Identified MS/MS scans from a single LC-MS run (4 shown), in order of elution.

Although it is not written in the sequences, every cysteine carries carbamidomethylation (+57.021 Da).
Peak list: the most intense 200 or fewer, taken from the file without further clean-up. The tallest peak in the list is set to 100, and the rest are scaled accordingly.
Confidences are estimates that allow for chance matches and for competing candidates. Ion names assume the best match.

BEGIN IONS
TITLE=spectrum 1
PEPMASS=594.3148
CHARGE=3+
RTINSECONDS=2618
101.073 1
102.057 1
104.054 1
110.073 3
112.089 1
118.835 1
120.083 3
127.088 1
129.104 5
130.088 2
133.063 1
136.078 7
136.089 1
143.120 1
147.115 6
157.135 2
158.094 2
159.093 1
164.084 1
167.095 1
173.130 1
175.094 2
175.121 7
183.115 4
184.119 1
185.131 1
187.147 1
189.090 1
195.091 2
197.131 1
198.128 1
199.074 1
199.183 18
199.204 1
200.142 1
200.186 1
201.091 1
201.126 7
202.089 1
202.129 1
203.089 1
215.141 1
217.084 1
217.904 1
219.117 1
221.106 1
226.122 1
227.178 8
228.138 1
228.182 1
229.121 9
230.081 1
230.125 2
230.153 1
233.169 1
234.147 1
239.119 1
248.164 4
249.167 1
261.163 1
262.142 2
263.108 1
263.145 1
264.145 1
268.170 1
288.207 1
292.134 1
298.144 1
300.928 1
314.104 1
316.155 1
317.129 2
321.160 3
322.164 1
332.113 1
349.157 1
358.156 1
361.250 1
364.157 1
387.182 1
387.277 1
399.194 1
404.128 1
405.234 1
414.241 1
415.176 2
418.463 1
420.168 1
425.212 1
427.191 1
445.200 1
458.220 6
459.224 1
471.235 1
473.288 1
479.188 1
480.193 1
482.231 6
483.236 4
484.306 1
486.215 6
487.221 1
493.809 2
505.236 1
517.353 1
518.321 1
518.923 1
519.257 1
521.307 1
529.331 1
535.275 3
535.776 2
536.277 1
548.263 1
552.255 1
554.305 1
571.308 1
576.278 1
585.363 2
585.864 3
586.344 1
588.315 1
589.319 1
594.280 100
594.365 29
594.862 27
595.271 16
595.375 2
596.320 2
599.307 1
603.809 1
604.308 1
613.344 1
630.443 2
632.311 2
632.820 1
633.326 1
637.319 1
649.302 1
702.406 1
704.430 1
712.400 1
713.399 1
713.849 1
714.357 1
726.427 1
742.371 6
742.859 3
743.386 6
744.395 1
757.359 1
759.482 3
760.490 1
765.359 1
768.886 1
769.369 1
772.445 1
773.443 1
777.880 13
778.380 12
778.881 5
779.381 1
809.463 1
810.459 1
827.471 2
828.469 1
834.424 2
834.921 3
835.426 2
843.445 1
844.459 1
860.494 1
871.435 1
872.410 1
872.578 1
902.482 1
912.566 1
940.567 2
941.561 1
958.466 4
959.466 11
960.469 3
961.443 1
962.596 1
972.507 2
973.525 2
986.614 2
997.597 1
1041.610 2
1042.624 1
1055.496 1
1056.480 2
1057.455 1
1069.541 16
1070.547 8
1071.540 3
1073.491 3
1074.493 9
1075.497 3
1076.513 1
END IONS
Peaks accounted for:
ion	m/z
y1 +R	175.121
y3 +LV	387.277
y4 +M	518.321
y6 +GH	712.400
y7 +M	843.445
y9 +PE	1069.541
y9^2	535.275
y10^2 +H	603.809
y12^2 +YG	713.849
y14^2 +AG	777.880
y14^3	518.923
y15^2 +L	834.424
b2 +LL	227.178
b12^2	632.311
y1-NH3	158.094
y14-NH3^2	769.369
a2	199.183
p-H2O^3	588.315
internal-AGY	292.134
internal-AGYG	349.157
internal-YGH	358.156
internal-GYGH	415.176
imm(E)	102.057
imm(M)	104.054
imm(H)	110.073
imm(R-NH3)	112.089
imm(Y)	136.078
a2+i	200.186
b2+i	228.182
y14^3+i	519.257
y9^2+i	535.776
y9^2+2i	536.277
y10^2+i	604.308
y6+i	713.399
y12^2+i	714.357
y14^2+i	778.380
y14^2+2i	778.881
y14^2+3i	779.381
y15^2+i	834.921
y15^2+2i	835.426
y9+i	1070.547
Interpretation: LLAGYGHPEMGHMLVR
Confidence: 99%
Intensity explained: 24%
Bonds covered: 10 of 15
Apparently also in the isolation window: IDSEFIGYDK, 2+, precursor 593.79. Ions: y1 147.115, b2 229.121, y2 262.142, b3 316.155, y3 425.212, b4 445.200, y4 482.231, y7 871.435, y8 958.466, y9 1073.491

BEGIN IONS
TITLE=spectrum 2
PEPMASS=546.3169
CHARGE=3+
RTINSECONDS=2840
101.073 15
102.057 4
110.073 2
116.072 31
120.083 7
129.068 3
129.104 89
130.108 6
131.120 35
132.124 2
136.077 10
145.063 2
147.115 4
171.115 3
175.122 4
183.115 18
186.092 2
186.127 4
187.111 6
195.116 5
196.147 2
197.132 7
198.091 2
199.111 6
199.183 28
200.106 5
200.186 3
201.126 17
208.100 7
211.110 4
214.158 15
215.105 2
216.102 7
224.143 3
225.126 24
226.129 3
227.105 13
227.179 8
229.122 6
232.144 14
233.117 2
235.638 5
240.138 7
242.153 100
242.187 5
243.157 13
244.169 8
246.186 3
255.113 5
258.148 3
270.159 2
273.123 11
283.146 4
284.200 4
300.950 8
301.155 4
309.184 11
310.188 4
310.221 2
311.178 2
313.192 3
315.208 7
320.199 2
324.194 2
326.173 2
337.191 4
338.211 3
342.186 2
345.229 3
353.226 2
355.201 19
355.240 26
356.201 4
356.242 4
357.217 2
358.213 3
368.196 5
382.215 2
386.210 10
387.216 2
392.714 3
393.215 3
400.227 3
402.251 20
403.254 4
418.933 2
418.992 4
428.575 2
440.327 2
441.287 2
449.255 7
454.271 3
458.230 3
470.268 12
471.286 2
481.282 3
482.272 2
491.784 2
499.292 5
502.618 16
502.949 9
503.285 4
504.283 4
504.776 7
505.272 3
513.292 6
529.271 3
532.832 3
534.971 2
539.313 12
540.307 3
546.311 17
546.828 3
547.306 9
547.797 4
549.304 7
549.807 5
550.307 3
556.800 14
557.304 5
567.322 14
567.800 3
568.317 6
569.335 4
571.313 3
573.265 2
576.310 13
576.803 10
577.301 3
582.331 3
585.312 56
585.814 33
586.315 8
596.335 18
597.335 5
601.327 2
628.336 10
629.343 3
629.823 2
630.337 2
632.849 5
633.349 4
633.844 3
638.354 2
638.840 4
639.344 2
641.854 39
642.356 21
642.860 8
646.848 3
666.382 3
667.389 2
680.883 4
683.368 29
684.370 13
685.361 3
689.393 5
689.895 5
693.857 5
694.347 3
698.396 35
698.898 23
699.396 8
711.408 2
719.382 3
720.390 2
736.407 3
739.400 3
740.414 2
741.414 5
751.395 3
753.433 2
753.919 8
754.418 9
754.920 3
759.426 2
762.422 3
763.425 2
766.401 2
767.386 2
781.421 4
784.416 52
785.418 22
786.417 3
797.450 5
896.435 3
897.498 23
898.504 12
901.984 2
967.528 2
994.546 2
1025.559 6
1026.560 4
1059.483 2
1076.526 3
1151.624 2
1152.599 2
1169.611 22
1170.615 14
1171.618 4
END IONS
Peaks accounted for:
ion	m/z
y1 +R	175.122
y2 +G	232.144
y3 +I	345.229
y4 +G	402.251
y5 +H	539.313
y5^2	270.159
y6 +G	596.335
y7 +S	683.368
y7^2	342.186
y8 +T	784.416
y8^2	392.714
y9 +L	897.498
y9^2	449.255
y10 +Q	1025.559
y11^2 +S	556.800
y12 +G	1169.611
y12^2	585.312
y13^2 +I	641.854
y14^2 +L	698.396
y15^2 +Q	762.422
b2 +IQ	242.153
b3 +L	355.240
y8-H2O	766.401
y8-NH3	767.386
y10-H2O^2	504.283
y10-NH3^2	504.776
y12-NH3	1152.599
y12-H2O^2	576.310
y12-NH3^2	576.803
y13-H2O^2	632.849
y14-H2O^2	689.393
y15-NH3^2	753.919
b2-H2O	224.143
b2-NH3	225.126
b3-NH3	338.211
a2	214.158
internal-GS	145.063
internal-IG	171.115
internal-SQ-H2O	198.091
internal-LI-CO	199.183
internal-SQ	216.102
internal-LI	227.179
internal-IGS-H2O	240.138
internal-GSQ-H2O	255.113
internal-IGS	258.148
internal-GSQ	273.123
internal-LIG	284.200
internal-IGSQ	386.210
imm(Q)	101.073
imm(H)	110.073
internal-LI-CO+i	200.186
b2-NH3+i	226.129
b2+i	243.157
b3+i	356.242
internal-IGSQ+i	387.216
y8^2+i	393.215
y4+i	403.254
y11^2+i	557.304
y12-NH3^2+i	577.301
y12^2+i	585.814
y12^2+2i	586.315
y6+i	597.335
y13-H2O^2+i	633.349
y13^2+i	642.356
y13^2+2i	642.860
y7+i	684.370
y14-H2O^2+i	689.895
y14^2+i	698.898
y14^2+2i	699.396
y15-NH3^2+i	754.418
y15-NH3^2+2i	754.920
y8+i	785.418
y8+2i	786.417
y9+i	898.504
y10+i	1026.560
y12+i	1170.615
y12+2i	1171.618
Interpretation: IQLIGSQLTSGHGIGR
Confidence: 99%
Intensity explained: 57%
Bonds covered: 15 of 15

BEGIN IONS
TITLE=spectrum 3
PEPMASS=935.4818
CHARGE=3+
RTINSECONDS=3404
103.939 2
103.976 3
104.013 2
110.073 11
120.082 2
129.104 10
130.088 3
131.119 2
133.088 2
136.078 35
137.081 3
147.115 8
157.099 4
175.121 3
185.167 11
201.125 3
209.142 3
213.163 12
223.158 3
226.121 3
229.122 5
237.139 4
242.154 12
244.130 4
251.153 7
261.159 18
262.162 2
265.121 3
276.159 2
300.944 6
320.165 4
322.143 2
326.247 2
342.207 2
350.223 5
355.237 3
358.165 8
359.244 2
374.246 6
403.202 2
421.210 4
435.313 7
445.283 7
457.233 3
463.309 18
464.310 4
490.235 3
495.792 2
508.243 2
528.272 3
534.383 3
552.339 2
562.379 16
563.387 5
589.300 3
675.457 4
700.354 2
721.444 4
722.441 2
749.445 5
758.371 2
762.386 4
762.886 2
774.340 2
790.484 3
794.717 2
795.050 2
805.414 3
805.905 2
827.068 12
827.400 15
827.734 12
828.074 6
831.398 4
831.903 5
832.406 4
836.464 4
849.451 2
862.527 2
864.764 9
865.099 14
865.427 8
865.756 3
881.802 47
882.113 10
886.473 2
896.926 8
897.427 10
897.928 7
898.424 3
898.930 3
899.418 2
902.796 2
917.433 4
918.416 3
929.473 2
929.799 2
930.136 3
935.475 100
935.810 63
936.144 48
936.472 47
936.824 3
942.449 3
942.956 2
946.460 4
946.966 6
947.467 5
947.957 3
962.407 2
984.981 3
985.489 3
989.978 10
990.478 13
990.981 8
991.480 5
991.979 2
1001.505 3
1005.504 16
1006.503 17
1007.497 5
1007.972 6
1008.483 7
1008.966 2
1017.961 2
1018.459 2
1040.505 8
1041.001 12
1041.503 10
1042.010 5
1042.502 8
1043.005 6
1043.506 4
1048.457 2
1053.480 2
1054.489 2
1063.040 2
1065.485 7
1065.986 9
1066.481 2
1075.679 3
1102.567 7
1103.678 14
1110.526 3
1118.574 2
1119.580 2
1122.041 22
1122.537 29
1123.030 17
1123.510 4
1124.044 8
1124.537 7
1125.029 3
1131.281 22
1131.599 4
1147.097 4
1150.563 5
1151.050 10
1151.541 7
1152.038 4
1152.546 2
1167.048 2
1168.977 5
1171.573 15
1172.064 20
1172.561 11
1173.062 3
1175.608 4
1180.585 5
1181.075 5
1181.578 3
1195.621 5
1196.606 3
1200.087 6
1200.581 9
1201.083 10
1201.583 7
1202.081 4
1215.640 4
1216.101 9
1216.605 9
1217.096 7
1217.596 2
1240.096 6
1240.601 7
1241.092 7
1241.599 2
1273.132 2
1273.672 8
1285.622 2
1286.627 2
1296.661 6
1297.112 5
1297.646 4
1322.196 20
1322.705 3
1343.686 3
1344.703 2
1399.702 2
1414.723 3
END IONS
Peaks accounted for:
ion	m/z
y1 +K	147.115
y2 +N	261.159
y3 +I	374.246
y4 +A	445.283
y6 +YL	721.444
y7 +D	836.464
y10 +PFD	1195.621
y13^2 +GRD	762.386
y17^2	942.449
y18^2 +M	1007.972
y19^2 +D	1065.485
y20^2 +I	1122.041
y21^2 +V	1171.573
y22^2 +H	1240.096
y22^3	827.068
y23^2 +L	1296.661
y23^3	864.764
b2 +VI	213.163
b3 +L	326.247
b4 +H	463.309
b5 +V	562.379
b6 +I	675.457
b7 +D	790.484
b15^2	805.414
b18^2 +PFD	984.981
b21^2 +DYL	1180.585
b22^2 +A	1216.101
y1-H2O	129.104
y1-NH3	130.088
y2-NH3	244.130
y10-H2O^2	589.300
b9-H2O^2	495.792
a2	185.167
a4	435.313
a5	534.383
p-H2O^3	929.473
p^3	935.475
internal-LHV	350.223
imm(H)	110.073
imm(F)	120.082
imm(Y)	136.078
imm(Y)+i	137.081
y2+i	262.162
b4+i	464.310
b5+i	563.387
y6+i	722.441
y13^2+i	762.886
y22^3+i	827.400
y22^3+2i	827.734
y22^3+3i	828.074
y23^3+i	865.099
y23^3+2i	865.427
y23^3+3i	865.756
p-H2O^3+i	929.799
p-H2O^3+2i	930.136
p^3+i	935.810
p^3+2i	936.144
p^3+3i	936.472
y17^2+i	942.956
b18^2+i	985.489
y19^2+i	1065.986
y19^2+2i	1066.481
y20^2+i	1122.537
y20^2+2i	1123.030
b22^2+i	1216.605
b22^2+2i	1217.096
b22^2+3i	1217.596
y22^2+i	1240.601
Interpretation: VILHVIDMSGSEGRDPFDDYLAINK
Confidence: 99%
Intensity explained: 52%
Bonds covered: 15 of 24

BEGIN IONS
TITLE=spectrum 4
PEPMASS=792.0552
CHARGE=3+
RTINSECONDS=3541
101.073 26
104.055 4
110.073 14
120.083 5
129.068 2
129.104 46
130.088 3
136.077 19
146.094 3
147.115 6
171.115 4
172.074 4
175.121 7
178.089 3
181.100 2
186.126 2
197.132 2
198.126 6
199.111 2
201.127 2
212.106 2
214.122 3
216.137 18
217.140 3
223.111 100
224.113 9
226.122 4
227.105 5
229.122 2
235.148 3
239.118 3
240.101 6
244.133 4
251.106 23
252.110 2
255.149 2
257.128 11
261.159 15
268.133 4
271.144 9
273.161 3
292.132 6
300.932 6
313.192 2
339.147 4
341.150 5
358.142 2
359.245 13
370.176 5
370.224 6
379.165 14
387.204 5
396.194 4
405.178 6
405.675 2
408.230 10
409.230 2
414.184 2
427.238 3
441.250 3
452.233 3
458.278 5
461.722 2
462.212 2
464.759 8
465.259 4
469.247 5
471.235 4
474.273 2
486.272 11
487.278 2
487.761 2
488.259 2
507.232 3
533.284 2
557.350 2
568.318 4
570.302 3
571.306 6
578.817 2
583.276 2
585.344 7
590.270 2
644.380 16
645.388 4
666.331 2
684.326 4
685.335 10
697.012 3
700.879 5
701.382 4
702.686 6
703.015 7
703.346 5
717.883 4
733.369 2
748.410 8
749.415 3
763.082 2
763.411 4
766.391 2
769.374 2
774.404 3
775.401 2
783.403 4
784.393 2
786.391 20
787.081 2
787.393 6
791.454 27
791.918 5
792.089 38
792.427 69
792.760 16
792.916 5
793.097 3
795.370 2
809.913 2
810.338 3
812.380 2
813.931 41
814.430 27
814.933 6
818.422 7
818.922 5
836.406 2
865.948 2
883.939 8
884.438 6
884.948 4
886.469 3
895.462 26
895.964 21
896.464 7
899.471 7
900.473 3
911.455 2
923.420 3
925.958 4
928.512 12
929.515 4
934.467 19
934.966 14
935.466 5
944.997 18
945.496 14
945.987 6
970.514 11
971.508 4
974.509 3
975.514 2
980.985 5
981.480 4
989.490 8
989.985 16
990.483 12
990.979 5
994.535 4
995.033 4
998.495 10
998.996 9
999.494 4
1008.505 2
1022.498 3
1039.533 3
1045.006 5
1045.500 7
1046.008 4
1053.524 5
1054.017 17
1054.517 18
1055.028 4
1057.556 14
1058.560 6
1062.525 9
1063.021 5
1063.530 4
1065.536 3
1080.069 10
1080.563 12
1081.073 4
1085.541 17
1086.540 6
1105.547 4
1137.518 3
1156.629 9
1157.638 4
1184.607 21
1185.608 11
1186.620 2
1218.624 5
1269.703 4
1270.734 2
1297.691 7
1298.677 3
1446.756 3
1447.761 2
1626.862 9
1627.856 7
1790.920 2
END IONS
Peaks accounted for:
ion	m/z
y1 +K	147.115
y2 +N	261.159
y3 +F	408.230
y5 +NY	685.335
y6 +T	786.391
y7 +L	899.471
y8 +A	970.514
y9 +D	1085.541
y10 +V	1184.607
y11 +I	1297.691
y12^2 +H	717.883
y14^2 +SN	818.422
y15^2 +M	883.939
y16^2 +T	934.467
y17^2 +Q	998.495
y18^2 +Q	1062.525
b2 +SY	251.106
b3 +Q	379.165
b4 +Q	507.232
y1-H2O	129.104
y1-NH3	130.088
y2-NH3	244.133
y13-NH3^2	766.391
y14-NH3^2	809.913
y16-NH3^2	925.958
y17-H2O^2	989.490
y17-NH3^2	989.985
y18-H2O^2	1053.524
y18-NH3^2	1054.017
b5-H2O	590.270
b15-H2O^2	836.406
a2	223.111
internal-NH	252.110
internal-QQ	257.128
internal-YQ	292.132
internal-SNH	339.147
internal-SNHI	452.233
imm(Q)	101.073
imm(M)	104.055
imm(H)	110.073
imm(F)	120.083
imm(Y)	136.077
a2+i	224.113
y3+i	409.230
y6+i	787.393
y14^2+i	818.922
y15^2+i	884.438
y15^2+2i	884.948
y7+i	900.473
y16^2+i	934.966
y16^2+2i	935.466
y17-NH3^2+i	990.483
y17-NH3^2+2i	990.979
y17^2+i	998.996
y17^2+2i	999.494
y18-NH3^2+i	1054.517
y18-NH3^2+2i	1055.028
y18^2+i	1063.021
y18^2+2i	1063.530
y9+i	1086.540
y10+i	1185.608
y10+2i	1186.620
Interpretation: SYQQTMSNHIVDALTNYFNK
Confidence: 99%
Intensity explained: 44%
Bonds covered: 16 of 19

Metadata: Experimental condition: material: bacterial cells; medium: meat simulation medium; time: exponential growth phase. The proteins had been digested by trypsin. MS2 spectra: HCD, acquired on Q Exactive HF-X.